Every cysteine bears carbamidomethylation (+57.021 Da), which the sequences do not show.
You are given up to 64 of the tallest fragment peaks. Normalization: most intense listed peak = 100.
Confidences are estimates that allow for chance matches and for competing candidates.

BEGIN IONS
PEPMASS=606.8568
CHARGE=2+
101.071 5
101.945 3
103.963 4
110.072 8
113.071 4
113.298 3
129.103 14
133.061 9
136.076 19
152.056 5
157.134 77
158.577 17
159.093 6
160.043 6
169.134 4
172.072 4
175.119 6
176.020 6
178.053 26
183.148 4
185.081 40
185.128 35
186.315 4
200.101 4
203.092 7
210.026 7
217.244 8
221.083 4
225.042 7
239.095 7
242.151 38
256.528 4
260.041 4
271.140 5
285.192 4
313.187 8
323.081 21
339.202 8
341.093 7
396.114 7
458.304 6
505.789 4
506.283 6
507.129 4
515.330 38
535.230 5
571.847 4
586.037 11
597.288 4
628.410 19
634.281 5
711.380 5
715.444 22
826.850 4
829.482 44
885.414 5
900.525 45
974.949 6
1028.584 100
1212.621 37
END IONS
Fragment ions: y(1) = 175.119; y(4) = 458.304; y(5) = 515.330; y(6) = 628.410; y(7) = 715.444; y(8) = 829.482; y(9) = 900.525; y(11) = 1028.584; b(2) = 185.128; b(3) = 242.151; b(4) = 313.187; y(11)-18^2 = 505.789; y(11)-17^2 = 506.283; a(2) = 157.134; a(4) = 285.192; internal GAA = 200.101
Call: AIGAANSLGAIVR (99%)
Molecular formula: C52H93N17O16
Backbone bonds with an ion: 9 of 12
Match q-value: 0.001
Protein: NAD(P) transhydrogenase subunit alpha (pntA, P07001)
Residues: 180-192
Species: Escherichia coli
Precursor neutral mass: 1211.699 Da
Cleavage: one end was not made by the enzyme
Order taken from the database: A1-I2, A10-V12

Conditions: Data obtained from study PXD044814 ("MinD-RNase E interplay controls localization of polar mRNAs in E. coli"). Sample organism: Escherichia coli. The sample: strain: chi1488 (minicell-producing); material: minicells (cell poles); extract: anti-GFP pull-down of MS2-GFP-bound RNA, on-bead tryptic digest. The digesting enzyme was trypsin. Data acquired on Q Exactive Plus. Peaks come from MaxQuant's processed lists, in which most multiply charged fragments are given as 1+.